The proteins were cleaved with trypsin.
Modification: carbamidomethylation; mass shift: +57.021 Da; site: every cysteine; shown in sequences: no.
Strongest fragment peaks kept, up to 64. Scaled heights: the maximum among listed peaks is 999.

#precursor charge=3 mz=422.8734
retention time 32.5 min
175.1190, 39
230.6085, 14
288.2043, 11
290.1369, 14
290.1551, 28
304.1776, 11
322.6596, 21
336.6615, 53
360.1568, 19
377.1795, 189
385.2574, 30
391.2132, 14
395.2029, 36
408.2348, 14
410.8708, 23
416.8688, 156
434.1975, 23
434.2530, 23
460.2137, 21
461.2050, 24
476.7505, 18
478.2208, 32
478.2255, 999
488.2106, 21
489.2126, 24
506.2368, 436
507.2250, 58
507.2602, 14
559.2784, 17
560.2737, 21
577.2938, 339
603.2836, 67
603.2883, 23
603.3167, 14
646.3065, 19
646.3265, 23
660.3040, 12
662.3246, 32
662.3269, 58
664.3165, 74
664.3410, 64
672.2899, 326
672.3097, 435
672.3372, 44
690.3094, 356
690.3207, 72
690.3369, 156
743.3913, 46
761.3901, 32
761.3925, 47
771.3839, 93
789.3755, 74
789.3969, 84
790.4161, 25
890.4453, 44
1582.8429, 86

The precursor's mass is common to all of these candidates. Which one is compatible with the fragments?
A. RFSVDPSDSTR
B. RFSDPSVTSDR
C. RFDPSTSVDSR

B, namely RFSDPSVTSDR. In terms of matched b and y ions, the counts are 6 for A, 14 for B and 6 for C.

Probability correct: 99%
Interpreted peaks:
m/z 175.1190: y1
m/z 377.1795: y3
m/z 478.2255: y4
m/z 577.2938: y5
m/z 664.3165: y6
m/z 761.3901: y7
m/z 304.1776: b2
m/z 391.2132: b3
m/z 506.2368: b4
m/z 603.2883: b5
m/z 690.3207: b6
m/z 789.3969: b7
m/z 395.2029: b7²⁺
m/z 890.4453: b8
m/z 360.1568: y3-NH3
m/z 460.2137: y4-H2O
m/z 461.2050: y4-NH3
m/z 230.6085: y4-H2O²⁺
m/z 559.2784: y5-H2O
m/z 560.2737: y5-NH3
m/z 646.3065: y6-H2O
m/z 489.2126: b4-NH3
m/z 672.3097: b6-H2O
m/z 336.6615: b6-H2O²⁺
m/z 771.3839: b7-H2O
m/z 662.3269: a6
m/z 761.3925: a7
m/z 416.8688: precursor-H2O³⁺